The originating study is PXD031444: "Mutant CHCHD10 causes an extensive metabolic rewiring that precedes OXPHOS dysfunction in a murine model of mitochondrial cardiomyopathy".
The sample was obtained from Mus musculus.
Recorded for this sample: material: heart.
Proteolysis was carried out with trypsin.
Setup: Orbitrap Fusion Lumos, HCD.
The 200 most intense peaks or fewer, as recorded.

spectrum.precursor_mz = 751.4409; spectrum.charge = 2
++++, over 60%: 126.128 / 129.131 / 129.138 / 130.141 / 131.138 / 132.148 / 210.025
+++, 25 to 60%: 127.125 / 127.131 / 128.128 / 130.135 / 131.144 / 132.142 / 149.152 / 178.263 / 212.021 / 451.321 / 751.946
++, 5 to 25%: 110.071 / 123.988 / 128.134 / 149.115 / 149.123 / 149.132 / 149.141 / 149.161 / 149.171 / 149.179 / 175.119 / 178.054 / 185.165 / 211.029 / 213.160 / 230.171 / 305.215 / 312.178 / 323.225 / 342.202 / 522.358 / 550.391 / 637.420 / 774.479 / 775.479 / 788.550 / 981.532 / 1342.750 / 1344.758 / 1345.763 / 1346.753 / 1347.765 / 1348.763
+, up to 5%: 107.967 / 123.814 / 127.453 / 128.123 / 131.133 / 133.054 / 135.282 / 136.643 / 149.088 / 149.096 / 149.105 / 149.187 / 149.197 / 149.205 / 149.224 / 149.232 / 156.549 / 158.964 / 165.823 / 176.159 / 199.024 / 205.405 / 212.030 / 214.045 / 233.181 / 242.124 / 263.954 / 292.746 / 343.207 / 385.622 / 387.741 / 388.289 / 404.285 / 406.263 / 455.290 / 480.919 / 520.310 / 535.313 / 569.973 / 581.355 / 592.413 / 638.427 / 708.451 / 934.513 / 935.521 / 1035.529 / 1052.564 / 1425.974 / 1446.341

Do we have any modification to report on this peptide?
Yes, the following: carbamidomethylation on C6 and a TMTpro tag on K10.

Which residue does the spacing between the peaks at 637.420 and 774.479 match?
Gap 137.059: histidine (H), residue mass 137.059.

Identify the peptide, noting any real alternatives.
- LVELLC[Carbamidomethyl]HSVK[TMTpro]	99%

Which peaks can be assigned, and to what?
110.071 (Imm-H), 126.128 (reporter ion), 127.125 (reporter ion), 127.131 (reporter ion), 128.123 (reporter ion), 128.128 (reporter ion), 128.134 (reporter ion), 129.131 (reporter ion), 129.138 (reporter ion), 130.135 (reporter ion), 130.141 (reporter ion), 131.133 (reporter ion), 131.138 (reporter ion), 131.144 (reporter ion), 132.142 (reporter ion), 132.148 (reporter ion), 185.165 (a2), 213.160 (b2), 305.215 (intact tag), 342.202 (b3), 343.207 (b3+i), 451.321 (y1), 455.290 (b4), 550.391 (y2), 637.420 (y3), 638.427 (y3+i), 774.479 (y4), 775.479 (y4+i), 934.513 (y5), 935.521 (y5+i)

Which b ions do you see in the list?
b2, b3 and b4.

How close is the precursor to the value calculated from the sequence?
A theoretical m/z of 751.4402 puts the error at +0.9 ppm.